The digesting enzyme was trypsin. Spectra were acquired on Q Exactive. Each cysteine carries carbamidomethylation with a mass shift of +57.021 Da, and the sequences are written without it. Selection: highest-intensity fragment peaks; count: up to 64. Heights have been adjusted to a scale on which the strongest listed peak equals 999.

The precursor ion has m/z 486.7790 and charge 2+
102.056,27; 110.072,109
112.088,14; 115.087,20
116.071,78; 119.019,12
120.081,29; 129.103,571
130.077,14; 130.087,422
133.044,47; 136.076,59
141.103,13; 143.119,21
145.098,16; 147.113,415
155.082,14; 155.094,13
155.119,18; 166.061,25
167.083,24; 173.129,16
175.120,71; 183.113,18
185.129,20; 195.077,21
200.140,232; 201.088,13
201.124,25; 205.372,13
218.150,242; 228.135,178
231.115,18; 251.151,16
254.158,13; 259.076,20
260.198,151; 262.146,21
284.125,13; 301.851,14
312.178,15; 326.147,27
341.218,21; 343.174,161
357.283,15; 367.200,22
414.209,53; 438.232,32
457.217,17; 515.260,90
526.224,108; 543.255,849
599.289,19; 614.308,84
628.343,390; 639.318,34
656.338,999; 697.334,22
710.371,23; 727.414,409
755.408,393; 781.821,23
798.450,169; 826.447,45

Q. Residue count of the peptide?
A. The peptide has 9 residues.

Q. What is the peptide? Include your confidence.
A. RADAELVAK (confidence 99%)

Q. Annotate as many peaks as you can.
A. imm(E) at 102.056; imm(R-NH3) at 112.088; y1-H2O+ at 129.103; y1-NH3+ at 130.087; y1+ at 147.113; y2-H2O+ at 200.140; AE internal at 201.088; y2-NH3+ at 201.124; y2+ at 218.150; b3-NH3+ at 326.147; b3+ at 343.174; b4+ at 414.209; a5+ at 515.260; b5-NH3+ at 526.224; b5+ at 543.255; a6+ at 628.343; b6-NH3+ at 639.318; b6+ at 656.338; a7+ at 727.414; b7+ at 755.408; a8+ at 798.450; b8+ at 826.447

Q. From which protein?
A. Glutamate racemase (murI, A0AA87NQK6, Treponema medium), residues 141 to 149.

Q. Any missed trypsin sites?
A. 1 in total, after R1.

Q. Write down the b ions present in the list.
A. b3, b4, b5, b6, b7 and b8.

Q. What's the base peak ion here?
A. m/z: 656.338 | Ion: b6+ | Description: the first 6 residues (RADAEL), charge 1+